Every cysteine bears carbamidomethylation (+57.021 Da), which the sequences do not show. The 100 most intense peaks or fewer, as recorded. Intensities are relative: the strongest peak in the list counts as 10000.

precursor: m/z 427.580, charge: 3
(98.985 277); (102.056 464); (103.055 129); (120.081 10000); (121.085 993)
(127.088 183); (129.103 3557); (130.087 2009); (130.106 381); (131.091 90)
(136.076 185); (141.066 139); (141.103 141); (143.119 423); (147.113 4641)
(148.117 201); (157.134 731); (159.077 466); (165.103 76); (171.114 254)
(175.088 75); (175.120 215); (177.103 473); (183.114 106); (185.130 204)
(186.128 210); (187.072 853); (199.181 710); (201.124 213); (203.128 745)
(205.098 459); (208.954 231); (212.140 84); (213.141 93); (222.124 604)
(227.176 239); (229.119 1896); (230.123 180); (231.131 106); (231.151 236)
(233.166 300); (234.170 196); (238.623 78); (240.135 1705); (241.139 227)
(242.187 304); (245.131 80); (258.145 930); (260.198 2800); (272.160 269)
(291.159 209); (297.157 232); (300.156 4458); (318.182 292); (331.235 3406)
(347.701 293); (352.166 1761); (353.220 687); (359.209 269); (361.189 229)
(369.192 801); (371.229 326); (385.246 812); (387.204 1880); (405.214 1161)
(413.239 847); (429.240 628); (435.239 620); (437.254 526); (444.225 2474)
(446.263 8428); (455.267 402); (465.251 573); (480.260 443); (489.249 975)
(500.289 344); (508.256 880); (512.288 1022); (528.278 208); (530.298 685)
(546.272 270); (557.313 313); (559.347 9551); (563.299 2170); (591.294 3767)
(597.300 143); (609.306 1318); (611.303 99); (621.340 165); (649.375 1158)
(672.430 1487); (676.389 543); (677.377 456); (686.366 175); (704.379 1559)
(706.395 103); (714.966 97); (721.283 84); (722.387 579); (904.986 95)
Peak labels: 102.056 (a1+), 120.081 (immonium F), 121.085 (immonium F isotope), 129.103 (y1-H2O+), 130.087 (y1-NH3+), 130.106 (y1-H2O+ isotope), 131.091 (y1-NH3+ isotope), 147.113 (y1+), 148.117 (y1+ isotope), 157.134 (AL-CO internal), 159.077 (DA-CO internal), 177.103 (FG-CO internal), 185.130 (AL internal), 187.072 (DA internal), 199.181 (LL-CO internal), 201.124 (LD-CO internal), 205.098 (FG internal), 227.176 (LL internal), 229.119 (LD internal), 230.123 (LD internal isotope), 240.135 (b2-H2O+), 241.139 (b2-H2O+ isotope), 242.187 (y2-H2O+), 258.145 (b2+), 260.198 (y2+), 300.156 (LDA internal), 318.182 (GFL internal), 331.235 (y3+), 352.166 (FGF internal), 387.204 (b3-H2O+), 405.214 (b3+), 413.239 (LLDA internal), 429.240 (y4-NH3+), 444.225 (b4-H2O+), 446.263 (y4+), 465.251 (FGFL internal), 480.260 (KFGF internal), 559.347 (y5+), 591.294 (b5-H2O+), 609.306 (b5+), 672.430 (y6+), 704.379 (b6-H2O+), 722.387 (b6+)
Peptide candidates:
1. EKFGFLLDALK [confident, 99%]
Mods: none; Chemical formula: C62H97N13O16; Calculated monoisotopic mass: 1279.7176 Da; Intensity explained: 79%; Bonds covered: 8 of 10; Order taken from the database: E1-K2, G4-F5

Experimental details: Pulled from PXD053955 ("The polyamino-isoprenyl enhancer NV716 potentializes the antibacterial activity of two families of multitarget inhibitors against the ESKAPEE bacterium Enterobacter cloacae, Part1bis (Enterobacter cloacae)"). The origin of the sample is Enterobacter cloacae. Experimental condition: strain: ATCC 23355; material: cell lysate; extract: streptavidin enrichment of click-labelled proteins. The digest was prepared with trypsin. Data were collected on Q Exactive Plus. Fragments with a clear isotope pattern were recalculated as singly charged ions.